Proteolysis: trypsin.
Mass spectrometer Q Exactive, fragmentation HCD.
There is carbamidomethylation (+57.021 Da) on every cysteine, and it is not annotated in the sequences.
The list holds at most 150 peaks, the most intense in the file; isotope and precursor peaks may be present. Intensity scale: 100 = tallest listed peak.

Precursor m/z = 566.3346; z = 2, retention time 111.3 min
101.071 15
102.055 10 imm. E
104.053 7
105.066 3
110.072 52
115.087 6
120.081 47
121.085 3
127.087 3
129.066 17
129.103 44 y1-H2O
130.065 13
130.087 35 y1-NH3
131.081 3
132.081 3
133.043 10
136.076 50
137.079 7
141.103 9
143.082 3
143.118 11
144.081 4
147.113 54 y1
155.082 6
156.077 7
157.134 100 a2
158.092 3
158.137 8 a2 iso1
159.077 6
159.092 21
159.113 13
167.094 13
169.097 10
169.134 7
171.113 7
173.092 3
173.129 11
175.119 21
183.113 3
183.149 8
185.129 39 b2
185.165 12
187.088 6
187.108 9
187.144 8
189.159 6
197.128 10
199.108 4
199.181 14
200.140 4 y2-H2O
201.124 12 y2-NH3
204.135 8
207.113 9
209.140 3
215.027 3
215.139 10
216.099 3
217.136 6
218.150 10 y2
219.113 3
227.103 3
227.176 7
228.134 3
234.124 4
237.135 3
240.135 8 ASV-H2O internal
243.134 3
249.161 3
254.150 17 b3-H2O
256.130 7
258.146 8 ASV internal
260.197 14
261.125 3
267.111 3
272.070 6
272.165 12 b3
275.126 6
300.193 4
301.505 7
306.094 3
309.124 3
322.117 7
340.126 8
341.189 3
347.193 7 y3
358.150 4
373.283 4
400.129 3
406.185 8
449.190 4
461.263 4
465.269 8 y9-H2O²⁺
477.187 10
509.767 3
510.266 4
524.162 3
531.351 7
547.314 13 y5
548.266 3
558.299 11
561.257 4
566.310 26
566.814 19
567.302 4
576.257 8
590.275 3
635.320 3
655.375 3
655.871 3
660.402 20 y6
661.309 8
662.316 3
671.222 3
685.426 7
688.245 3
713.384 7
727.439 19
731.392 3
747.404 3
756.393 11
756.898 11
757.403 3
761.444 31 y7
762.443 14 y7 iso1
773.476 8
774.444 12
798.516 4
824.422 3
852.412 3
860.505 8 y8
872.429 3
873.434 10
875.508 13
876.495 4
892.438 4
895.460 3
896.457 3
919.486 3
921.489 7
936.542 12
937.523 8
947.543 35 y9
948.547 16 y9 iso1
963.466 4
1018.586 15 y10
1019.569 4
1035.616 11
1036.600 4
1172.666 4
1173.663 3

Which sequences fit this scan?
LASVTLSLEAK (prob. 0.99)

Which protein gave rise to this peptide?
ubiquitinyl hydrolase 1 (otud7b, A0A8M2B591, Danio rerio), residues 403 to 413; it is shared, with other genes numbering 1.

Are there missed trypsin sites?
Missed cleavages: none.

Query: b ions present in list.
b2 and b3.